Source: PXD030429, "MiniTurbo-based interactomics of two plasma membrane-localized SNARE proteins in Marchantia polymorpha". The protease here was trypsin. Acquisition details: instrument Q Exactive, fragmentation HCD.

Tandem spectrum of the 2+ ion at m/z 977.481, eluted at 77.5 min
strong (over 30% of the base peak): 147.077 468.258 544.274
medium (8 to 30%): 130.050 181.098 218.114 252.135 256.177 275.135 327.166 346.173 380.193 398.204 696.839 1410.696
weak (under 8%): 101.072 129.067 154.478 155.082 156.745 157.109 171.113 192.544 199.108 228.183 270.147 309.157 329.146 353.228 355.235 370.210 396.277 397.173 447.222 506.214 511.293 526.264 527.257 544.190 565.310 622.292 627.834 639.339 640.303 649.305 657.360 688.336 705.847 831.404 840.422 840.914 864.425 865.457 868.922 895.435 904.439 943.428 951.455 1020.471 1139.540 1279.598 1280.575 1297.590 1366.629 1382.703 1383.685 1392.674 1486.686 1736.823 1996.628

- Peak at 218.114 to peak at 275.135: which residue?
  A difference of 57.021 is observed; it matches glycine (G), residue mass 57.021.

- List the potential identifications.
  RVPDPPSDSSTGTLPTAGAQ (99%)

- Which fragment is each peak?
  101.072,imm. Q
129.067,y1-H2O
130.050,y1-NH3
147.077,y1
171.113,internal PT-CO
181.098,internal PT-H2O
199.108,internal PT
218.114,y2
228.183,a2
252.135,internal PTA-H2O
256.177,b2
270.147,internal PTA
275.135,y3
327.166,internal PTAG
329.146,y4-NH3
346.173,y4
353.228,b3
397.173,internal DPPS
398.204,internal PTAGA
447.222,y5
468.258,b4
526.264,y6-H2O
544.274,y6
565.310,b5
639.339,y7-H2O
640.303,b13-H2O^2+
649.305,b13^2+
657.360,y7
696.839,b14-H2O^2+
705.847,b14^2+
831.404,b17-H2O^2+
840.422,b17^2+
864.425,b8
868.922,b18^2+
895.435,b19-H2O^2+
904.439,b19^2+
951.455,b9
1020.471,b10-H2O
1139.540,b11
1279.598,b13-H2O
1280.575,b13-NH3
1297.590,b13
1382.703,a14
1392.674,b14-H2O
1410.696,b14
1486.686,y16